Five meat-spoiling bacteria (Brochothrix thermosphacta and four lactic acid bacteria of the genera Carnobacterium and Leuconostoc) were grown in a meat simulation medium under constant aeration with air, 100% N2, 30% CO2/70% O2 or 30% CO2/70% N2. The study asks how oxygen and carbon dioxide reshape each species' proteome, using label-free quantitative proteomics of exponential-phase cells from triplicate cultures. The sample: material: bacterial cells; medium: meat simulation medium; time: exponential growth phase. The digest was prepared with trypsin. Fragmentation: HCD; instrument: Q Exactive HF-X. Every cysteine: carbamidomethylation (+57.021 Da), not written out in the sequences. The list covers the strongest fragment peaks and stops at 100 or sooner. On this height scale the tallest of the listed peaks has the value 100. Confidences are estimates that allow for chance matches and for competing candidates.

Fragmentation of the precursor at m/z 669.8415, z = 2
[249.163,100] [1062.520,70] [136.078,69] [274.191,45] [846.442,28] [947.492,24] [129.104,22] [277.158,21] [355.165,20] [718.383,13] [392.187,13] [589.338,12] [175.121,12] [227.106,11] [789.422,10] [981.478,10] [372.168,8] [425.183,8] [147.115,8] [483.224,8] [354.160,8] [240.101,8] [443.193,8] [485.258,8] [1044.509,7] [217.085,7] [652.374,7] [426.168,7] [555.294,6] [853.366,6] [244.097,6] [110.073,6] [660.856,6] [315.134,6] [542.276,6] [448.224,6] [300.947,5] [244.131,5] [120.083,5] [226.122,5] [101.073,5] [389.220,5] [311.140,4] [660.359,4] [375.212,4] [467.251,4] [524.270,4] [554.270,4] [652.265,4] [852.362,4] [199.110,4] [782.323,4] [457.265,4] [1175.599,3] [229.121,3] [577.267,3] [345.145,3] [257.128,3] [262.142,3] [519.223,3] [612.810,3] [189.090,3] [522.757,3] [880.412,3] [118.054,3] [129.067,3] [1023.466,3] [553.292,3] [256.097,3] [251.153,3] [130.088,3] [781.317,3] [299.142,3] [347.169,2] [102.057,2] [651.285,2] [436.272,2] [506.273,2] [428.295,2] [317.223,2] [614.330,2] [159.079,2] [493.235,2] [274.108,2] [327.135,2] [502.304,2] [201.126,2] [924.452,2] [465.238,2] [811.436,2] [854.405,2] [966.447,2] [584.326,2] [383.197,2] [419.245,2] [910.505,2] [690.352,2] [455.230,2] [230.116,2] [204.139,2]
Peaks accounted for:
249.163: a2
1062.520: y10
136.078: Imm-Y
274.191: y2
846.442: y8
947.492: y9
277.158: b2
718.383: y6
392.187: b3
589.338: y5
175.121: y1
789.422: y7
1044.509: y10-H2O
217.085: int. DT
101.073: int. GA-CO
389.220: y3
1175.599: y11
229.121: int. ID
345.145: int. DTGA
189.090: int. DT-CO
522.757: y10-H2O++
129.067: int. GA
256.097: int. DTG-H2O
102.057: Imm-E
159.079: int. TG
493.235: b4
274.108: int. DTG
502.304: y4
201.126: int. SI
465.238: a4
230.116: int. TGA
Top candidate: YIDTGAESIDVR (0.99)
Calculated mass: 1337.6463 Da
Error: +16.5 ppm
Explained intensity: 59%
Backbone bonds with an ion: 11 of 11
Protein: Coproporphyrinogen III oxidase (hemG, A0AAW8R918)
Position in protein: 59-70
Protein's organism: Carnobacterium divergens